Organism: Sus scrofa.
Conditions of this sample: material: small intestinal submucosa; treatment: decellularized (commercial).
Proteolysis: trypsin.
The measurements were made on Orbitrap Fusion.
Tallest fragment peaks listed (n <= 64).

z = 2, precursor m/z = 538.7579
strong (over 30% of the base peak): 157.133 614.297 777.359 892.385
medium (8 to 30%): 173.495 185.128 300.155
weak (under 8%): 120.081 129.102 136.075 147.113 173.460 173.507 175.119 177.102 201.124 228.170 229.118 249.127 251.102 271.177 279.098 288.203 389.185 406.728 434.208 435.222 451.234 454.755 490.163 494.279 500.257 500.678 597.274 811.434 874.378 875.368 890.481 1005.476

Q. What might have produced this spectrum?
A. ALDYYM(diox)LR (highly likely)

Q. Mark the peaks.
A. imm Y at 136.075 | a2 at 157.133 | y1 at 175.119 | b2 at 185.128 | internal LD-CO at 201.124 | internal LD at 229.118 | internal DY-CO at 251.102 | y2-NH3 at 271.177 | internal DY at 279.098 | y2 at 288.203 | b3 at 300.155 | y5++ at 389.185 | y3-NH3 at 434.208 | y3 at 451.234 | internal YYM(diox) at 490.163 | y4-NH3 at 597.274 | y4 at 614.297 | y5 at 777.359 | y6-H2O at 874.378 | y6-NH3 at 875.368 | y6 at 892.385 | y7 at 1005.476

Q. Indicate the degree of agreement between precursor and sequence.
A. The error is +0.4 ppm, given a calculated m/z of 538.7577.

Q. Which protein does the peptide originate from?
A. Talin 1 (TLN1, A0A8D0MJU2), residues 67 to 74 (not unique: other genes encoding it, 5).